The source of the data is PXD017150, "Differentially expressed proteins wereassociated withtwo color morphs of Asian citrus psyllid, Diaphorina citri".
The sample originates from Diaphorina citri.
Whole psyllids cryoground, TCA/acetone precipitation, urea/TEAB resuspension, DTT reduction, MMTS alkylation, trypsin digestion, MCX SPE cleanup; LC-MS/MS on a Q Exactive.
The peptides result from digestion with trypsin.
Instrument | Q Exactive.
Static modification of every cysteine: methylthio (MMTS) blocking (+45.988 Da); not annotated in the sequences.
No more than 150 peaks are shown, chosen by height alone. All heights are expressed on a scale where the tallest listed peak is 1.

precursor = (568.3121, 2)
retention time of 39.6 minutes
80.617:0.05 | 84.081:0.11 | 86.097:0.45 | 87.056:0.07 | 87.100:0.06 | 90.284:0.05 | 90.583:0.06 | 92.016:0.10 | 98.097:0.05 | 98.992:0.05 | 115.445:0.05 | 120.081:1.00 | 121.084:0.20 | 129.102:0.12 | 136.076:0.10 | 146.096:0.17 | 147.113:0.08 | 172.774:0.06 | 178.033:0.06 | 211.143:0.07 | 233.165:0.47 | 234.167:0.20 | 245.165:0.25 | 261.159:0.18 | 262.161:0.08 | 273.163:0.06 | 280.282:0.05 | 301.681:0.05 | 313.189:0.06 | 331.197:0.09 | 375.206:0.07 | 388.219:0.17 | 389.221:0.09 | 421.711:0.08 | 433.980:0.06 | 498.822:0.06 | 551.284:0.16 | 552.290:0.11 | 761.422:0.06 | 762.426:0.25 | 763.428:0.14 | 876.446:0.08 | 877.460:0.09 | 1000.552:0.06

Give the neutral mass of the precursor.
1134.610 Da, calculated as (m/z − 1.00728) × 2.

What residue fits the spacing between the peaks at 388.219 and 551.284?
Observed difference: 163.065. Matching residue: tyrosine (Y). Residue mass: 163.063.

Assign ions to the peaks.
147.11 = y1, 331.20 = y3, 388.22 = y4, 551.28 = y5, 761.42 = y7, 261.16 = b2, 375.21 = b3, 129.10 = y1-H2O, 313.19 = y3-H2O, 233.17 = a2, 211.14 = internal-PI, 84.08 = immonium K-NH3, 86.10 = immonium L/I, 87.06 = immonium N, 120.08 = immonium F, 136.08 = immonium Y, 87.10 = immonium L/I 13C, 121.08 = immonium F 13C, 389.22 = y4 13C, 552.29 = y5 13C

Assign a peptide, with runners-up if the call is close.
1) FLNPIYGPSK, very high, 99%

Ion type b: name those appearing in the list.
b2 and b3.

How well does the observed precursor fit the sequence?
m/z (calc) = 568.3109; error = +2.0 ppm.

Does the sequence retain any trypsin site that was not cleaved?
It has none.